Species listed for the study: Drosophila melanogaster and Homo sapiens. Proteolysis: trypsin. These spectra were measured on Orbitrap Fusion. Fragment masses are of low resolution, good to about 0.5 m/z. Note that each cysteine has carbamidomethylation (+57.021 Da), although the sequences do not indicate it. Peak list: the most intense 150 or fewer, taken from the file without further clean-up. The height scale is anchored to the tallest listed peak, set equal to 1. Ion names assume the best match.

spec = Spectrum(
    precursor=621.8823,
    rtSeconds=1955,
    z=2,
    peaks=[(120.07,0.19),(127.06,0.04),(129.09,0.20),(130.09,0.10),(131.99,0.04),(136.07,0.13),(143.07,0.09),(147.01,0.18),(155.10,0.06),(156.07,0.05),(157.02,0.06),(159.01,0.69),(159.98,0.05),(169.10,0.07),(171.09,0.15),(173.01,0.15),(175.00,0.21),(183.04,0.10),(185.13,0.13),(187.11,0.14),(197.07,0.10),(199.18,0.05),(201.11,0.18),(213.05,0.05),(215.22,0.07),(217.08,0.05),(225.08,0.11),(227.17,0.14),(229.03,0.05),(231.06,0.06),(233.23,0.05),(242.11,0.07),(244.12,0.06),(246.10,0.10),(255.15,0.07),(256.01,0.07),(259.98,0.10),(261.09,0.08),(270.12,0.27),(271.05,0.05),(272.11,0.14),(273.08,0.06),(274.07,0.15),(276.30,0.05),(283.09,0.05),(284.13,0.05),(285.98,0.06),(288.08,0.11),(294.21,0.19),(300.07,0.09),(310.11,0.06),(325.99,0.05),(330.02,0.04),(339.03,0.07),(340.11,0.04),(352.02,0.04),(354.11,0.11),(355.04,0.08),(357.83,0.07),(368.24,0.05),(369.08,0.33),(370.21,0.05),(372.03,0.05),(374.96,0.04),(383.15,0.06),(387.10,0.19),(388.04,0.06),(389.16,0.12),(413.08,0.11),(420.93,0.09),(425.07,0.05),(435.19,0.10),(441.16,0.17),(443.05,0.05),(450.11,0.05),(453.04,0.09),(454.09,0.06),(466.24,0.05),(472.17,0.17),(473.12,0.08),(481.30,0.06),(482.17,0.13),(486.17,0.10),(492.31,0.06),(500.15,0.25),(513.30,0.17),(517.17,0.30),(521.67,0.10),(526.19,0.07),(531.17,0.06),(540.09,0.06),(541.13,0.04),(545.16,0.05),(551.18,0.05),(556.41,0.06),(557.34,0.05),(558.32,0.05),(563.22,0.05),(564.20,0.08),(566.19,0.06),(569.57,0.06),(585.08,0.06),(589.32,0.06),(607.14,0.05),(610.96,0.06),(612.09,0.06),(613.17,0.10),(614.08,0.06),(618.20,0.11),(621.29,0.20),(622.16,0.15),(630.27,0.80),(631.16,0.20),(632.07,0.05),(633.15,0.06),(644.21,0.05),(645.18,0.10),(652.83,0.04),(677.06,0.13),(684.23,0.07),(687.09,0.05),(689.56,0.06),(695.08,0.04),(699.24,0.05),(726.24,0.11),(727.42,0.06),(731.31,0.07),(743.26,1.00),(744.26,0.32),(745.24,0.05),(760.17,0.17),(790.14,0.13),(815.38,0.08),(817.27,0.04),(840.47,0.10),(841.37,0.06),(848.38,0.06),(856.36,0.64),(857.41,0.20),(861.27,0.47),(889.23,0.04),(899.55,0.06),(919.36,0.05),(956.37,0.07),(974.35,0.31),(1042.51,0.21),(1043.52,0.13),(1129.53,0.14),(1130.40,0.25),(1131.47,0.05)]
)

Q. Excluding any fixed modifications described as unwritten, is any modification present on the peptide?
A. Nope.

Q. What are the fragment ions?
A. 175.00 (y1); 288.08 (y2); 389.16 (y3); 517.17 (y4); 630.27 (y5); 743.26 (y6); 856.36 (y7); 1042.51 (y8); 521.67 (y8++); 1129.53 (y9); 201.11 (b2); 387.10 (b3); 500.15 (b4); 726.24 (b6); 157.02 (y1-H2O); 270.12 (y2-H2O); 183.04 (b2-H2O); 369.08 (b3-H2O); 482.17 (b4-H2O); 173.01 (a2); 472.17 (a4); 159.01 (imm W); 370.21 (b3-H2O isotope); 388.04 (b3 isotope); 631.16 (y5 isotope); 727.42 (b6 isotope); 744.26 (y6 isotope); 857.41 (y7 isotope); 1043.52 (y8 isotope)

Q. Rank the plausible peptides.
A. LSWLLLQTLR
Match confidence: 99%

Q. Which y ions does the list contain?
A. y1, y2, y3, y4, y5, y6, y7, y8 and y9.

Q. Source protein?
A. Nuclear pore complex protein Nup98-Nup96 (Nup98-96, Q9VCH5, Drosophila melanogaster), residues 1663 to 1672.

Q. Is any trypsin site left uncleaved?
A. It has none.